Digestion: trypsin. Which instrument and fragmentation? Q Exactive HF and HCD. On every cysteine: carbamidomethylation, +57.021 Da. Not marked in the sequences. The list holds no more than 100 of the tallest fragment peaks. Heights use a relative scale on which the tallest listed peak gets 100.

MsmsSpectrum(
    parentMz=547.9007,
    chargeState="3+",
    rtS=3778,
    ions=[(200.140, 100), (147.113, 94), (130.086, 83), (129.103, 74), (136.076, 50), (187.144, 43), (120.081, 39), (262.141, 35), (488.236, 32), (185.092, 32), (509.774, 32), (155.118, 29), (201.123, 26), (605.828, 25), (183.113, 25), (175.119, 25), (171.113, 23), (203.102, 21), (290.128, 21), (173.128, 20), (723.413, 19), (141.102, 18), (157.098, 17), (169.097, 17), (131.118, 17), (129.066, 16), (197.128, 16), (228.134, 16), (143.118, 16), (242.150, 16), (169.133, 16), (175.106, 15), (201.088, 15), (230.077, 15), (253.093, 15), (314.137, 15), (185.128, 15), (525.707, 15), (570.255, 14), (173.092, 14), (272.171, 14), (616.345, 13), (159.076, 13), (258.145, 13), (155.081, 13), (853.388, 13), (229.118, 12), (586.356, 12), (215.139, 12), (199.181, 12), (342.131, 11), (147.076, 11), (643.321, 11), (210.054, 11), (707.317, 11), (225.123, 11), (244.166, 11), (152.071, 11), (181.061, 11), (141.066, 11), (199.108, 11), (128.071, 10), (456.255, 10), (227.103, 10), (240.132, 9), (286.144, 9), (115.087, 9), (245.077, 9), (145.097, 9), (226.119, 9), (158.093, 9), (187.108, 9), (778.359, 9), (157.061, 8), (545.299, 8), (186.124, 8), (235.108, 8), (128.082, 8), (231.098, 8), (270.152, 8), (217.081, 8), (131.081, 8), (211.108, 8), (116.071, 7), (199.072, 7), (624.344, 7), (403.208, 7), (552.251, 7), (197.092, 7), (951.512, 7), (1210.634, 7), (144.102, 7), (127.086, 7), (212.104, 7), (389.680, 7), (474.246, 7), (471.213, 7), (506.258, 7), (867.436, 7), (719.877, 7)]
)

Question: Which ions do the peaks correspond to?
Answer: y1 (147.11); y4 (570.26); y5 (707.32); y6 (778.36); y6(2+) (389.68); y7(2+) (471.21); b2 (228.13); y1-H2O (129.10); y1-NH3 (130.09); y2-H2O (258.15); y4-CH4SO (506.26); y4-H2O (552.25); y5-CH4SO (643.32); b2-NH3 (211.11); a2 (200.14); F immonium (120.08); Y immonium (136.08)

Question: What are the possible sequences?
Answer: NINDEDYAHFM(+15.99)EK
Est. probability: 99%

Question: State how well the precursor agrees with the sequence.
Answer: The calculated m/z is 547.8998, so the error is +1.6 ppm.

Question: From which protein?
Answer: MTOR-associated protein MEAK7 (eak-7, Q21342, Caenorhabditis elegans), residues 13 to 25.

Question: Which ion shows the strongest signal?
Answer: m/z 200.140, ion a2, the first 2 residues (NI), charge 1+, minus CO.

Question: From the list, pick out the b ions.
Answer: b2.